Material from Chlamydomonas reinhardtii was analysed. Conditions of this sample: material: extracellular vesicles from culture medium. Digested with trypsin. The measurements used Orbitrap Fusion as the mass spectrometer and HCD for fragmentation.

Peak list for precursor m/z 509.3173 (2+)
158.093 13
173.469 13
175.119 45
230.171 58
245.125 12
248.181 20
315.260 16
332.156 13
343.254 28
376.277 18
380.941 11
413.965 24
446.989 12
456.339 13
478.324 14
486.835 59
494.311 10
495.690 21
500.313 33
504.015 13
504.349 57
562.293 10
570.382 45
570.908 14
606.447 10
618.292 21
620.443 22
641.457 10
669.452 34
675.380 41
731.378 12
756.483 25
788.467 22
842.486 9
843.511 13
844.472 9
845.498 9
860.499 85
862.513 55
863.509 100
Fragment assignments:
y1 175.119
y5 562.293
y6 675.380
b1 343.254
b2 456.339
b3 570.382
b4 669.452
b5 756.483
b6 843.511
y1-NH3 158.093
y2-NH3 245.125
y3-NH3 332.156
a1 315.260
a4 641.457
parent-H2O(2+) 500.313
cleaved tag 230.171
Best hit: (tmt)-IINVSSR
P(correct): 0.99
Elemental formula: C41[13C]4H81N12[15N]O13
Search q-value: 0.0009
From protein: Uncharacterized protein (CHLRE_17g731350v5, A0A2K3CQZ5)
Location: 188-194
Protein's organism: Chlamydomonas reinhardtii
Residues the ladder does not order: none